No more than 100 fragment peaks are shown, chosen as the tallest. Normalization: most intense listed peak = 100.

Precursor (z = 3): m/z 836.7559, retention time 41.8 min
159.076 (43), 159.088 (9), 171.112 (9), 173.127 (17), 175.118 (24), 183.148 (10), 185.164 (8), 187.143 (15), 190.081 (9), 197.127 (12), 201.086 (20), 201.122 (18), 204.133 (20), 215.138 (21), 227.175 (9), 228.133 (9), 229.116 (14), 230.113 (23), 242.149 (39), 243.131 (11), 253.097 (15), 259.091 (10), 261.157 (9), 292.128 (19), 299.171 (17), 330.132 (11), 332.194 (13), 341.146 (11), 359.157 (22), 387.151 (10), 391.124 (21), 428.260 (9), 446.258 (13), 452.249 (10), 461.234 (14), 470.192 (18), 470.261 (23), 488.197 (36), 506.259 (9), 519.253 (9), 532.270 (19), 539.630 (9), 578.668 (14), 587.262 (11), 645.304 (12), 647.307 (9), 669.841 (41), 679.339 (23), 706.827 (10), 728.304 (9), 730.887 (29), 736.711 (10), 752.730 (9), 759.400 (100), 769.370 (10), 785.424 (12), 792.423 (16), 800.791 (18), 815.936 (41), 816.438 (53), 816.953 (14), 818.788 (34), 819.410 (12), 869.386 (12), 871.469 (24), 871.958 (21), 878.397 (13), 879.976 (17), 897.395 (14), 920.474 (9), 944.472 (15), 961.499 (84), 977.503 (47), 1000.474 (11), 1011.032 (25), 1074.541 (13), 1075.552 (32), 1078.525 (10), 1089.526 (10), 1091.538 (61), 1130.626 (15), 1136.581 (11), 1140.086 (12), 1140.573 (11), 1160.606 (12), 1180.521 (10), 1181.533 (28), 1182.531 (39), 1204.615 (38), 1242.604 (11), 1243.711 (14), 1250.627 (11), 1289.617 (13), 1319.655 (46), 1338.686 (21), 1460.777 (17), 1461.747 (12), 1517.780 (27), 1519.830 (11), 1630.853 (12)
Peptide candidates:
- TGAEEVYQLGPLNEYERIGLEK, probability 99%
Molecular formula: C111H174N28O38; Monoisotopic mass: 2507.2544 Da; Intensity explained: 37%; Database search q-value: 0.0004; Source protein: malate dehydrogenase (LOC107797501, A0A1S4AGW0); Location: 318-339; Neutral mass: 2507.246 Da
Explained peaks:
y13(2+): 759.400
y16(2+): 961.499
y14(2+) M+1: 816.438
b2: 159.076
y14(2+): 815.936
b5: 488.197
y18(2+): 1075.552
y12(2+): 730.887
y13: 1517.780
y17(2+): 1011.032
y15-17(2+): 871.469
b3: 230.113
b4: 359.157
b5-18: 470.192
y12: 1460.777
int(QLG): 299.171
y15(2+): 879.976
b8: 878.397
y4: 446.258
y19(2+): 1140.086
y14: 1630.853
b6: 587.262
b4-18: 341.146
y9: 1136.581
y10: 1250.627
int(GAEE): 387.151
Probable co-eluting peptide: AGLLDINGQIFAEQGK/2 at m/z 837.45, with y2 204.133, b3 242.149, y3 332.194, y4 461.234, b5 470.261, y5 532.270, y6 679.339, y7 792.423, y8 920.474, y9 977.503, y10 1091.538, y12 1319.655

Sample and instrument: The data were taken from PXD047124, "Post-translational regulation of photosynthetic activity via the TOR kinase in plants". This one is from Nicotiana benthamiana. Sample conditions: material: leaf; treatment: AZD-8055 (TOR inhibitor); dose: 10 µM. The sample was digested using trypsin. Note that the data were acquired on Q Exactive with HCD fragmentation.